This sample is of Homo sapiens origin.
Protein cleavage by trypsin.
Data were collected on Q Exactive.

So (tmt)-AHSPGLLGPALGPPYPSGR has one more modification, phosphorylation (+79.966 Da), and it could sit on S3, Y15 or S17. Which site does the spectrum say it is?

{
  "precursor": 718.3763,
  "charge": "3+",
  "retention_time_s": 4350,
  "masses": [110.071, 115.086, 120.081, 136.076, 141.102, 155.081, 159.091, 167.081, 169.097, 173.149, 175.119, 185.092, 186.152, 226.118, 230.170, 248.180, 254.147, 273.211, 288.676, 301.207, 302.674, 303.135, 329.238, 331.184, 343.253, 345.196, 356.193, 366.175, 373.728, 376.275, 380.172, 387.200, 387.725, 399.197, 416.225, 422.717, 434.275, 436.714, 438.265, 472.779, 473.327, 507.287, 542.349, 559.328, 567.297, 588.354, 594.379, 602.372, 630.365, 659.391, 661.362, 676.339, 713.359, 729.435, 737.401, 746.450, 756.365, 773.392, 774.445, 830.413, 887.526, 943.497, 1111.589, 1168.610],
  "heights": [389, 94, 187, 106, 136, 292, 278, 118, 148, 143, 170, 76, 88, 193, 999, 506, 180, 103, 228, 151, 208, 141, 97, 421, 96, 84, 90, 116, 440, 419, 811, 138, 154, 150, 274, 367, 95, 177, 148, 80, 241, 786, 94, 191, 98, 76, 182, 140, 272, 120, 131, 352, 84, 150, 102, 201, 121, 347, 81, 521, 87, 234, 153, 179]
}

The location is S3: (tmt)-AHS(ph)PGLLGPALGPPYPSGR. The fragment evidence, b5(2+) at 380.172, y6 at 676.339 and y8 at 830.413, agrees with S3 but not with Y15. Supporting ion data: b5(2+) at 380.172, y6 at 676.339 and y8 at 830.413. Fit: S3, not S17.

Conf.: high
What each peak is: 230.170: intact tag, 380.172: b5(2+), 507.287: b3-H3PO4, 830.413: y8, 331.184: b5-H3PO4(2+), 110.071: imm. H, 676.339: y6, 773.392: y7, 155.081: int(PG), 416.225: y4, 943.497: y9, 302.674: b4-H3PO4(2+), 226.118: int(GPA), 254.147: b3-H3PO4(2+), 1168.610: y12, 436.714: b6(2+), 175.119: y1, 387.725: b6-H3PO4(2+), 1111.589: y11, 301.207: b1, 399.197: y4-NH3, 438.265: b2, 169.097: int(PA), 303.135: b3(2+), 387.200: y7(2+), 141.102: int(PA-CO), 661.362: b5-H3PO4, 756.365: y7-NH3, 167.081: int(PS-H2O), 136.076: imm. Y, 273.211: a1, 887.526: b7-H3PO4, 774.445: b6-H3PO4, 472.779: b8-H3PO4(2+), 185.092: int(PS)